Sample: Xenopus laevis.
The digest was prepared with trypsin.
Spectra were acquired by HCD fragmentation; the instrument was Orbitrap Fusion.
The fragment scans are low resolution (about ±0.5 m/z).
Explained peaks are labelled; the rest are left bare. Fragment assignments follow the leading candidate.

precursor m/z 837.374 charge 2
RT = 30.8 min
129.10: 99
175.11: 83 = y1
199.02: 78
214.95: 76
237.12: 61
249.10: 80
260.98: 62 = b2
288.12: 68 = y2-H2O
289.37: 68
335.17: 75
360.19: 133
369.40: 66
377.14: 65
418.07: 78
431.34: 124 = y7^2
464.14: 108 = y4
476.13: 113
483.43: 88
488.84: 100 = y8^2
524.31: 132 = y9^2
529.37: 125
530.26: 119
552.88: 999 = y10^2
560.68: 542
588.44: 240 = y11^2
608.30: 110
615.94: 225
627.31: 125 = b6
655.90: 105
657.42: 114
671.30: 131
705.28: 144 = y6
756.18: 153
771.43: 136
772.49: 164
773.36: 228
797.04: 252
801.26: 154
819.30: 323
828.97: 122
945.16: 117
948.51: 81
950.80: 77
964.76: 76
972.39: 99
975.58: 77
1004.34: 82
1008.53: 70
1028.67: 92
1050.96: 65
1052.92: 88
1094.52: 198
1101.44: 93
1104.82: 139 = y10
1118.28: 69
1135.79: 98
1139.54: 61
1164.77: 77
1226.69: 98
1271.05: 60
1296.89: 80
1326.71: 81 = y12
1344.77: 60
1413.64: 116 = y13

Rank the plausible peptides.
- M[+15.9949]LSC[+47.9847]AGADRLQTGMR (confidence 85%)
- something else (confidence 15%)

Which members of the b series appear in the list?
b2 and b6.

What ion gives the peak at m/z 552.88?
The peak at m/z 552.88 is assigned to y10^2, which represents the last 10 residues (GADRLQTGMR), charge 2+.